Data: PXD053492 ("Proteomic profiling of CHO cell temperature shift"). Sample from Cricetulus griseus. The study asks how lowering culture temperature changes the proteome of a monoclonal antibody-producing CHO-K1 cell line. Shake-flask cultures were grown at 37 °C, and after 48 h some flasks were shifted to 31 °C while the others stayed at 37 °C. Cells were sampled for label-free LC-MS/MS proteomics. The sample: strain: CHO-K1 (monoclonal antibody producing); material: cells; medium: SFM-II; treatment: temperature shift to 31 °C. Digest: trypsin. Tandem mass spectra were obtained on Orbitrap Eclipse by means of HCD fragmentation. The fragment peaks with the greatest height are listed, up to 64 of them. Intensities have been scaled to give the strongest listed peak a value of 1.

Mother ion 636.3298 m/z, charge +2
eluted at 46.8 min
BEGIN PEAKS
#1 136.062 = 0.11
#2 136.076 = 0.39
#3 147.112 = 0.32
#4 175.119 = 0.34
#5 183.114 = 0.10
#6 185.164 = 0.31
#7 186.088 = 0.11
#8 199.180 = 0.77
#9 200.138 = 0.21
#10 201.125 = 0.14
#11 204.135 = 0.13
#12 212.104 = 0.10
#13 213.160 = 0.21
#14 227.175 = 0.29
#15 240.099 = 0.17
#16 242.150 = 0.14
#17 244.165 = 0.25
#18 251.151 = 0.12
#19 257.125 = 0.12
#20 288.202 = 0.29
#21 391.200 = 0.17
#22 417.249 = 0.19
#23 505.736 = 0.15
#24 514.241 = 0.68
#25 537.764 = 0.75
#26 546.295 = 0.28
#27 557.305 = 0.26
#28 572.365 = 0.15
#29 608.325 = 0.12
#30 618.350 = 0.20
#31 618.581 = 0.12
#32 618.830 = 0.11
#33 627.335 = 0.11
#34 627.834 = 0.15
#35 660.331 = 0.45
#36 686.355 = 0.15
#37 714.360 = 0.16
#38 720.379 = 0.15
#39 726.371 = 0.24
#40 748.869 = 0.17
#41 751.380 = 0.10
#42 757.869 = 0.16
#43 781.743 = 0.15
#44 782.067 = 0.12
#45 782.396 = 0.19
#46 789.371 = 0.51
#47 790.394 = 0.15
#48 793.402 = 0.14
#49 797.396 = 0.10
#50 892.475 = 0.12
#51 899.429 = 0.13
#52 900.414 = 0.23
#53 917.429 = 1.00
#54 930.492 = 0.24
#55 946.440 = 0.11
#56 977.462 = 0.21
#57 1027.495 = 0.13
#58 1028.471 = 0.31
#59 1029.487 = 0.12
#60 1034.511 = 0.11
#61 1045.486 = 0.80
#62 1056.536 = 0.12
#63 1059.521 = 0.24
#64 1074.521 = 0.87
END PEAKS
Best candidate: LLQQENEELR (prob. 99%)
Chemical formula: C53H90N16O20
Theoretical neutral mass: 1270.6517 Da
Precursor error: -5.3 ppm
Share of listed intensity explained: 45%
Bond coverage: 8 of 9
Order taken from the database: none
Peaks accounted for: 175.119: y(1), 199.180: a(2), 227.175: b(2), 242.150: int. LQ, 257.125: int. QQ, 288.202: y(2), 417.249: y(3), 514.241: y(8)-H2O^2, 546.295: y(4), 627.335: precursor-H2O^2, 627.834: precursor-H2O^2+i, 660.331: y(5), 726.371: b(6), 789.371: y(6), 899.429: y(7)-H2O, 900.414: y(7)-NH3, 917.429: y(7), 1028.471: y(8)-NH3, 1045.486: y(8)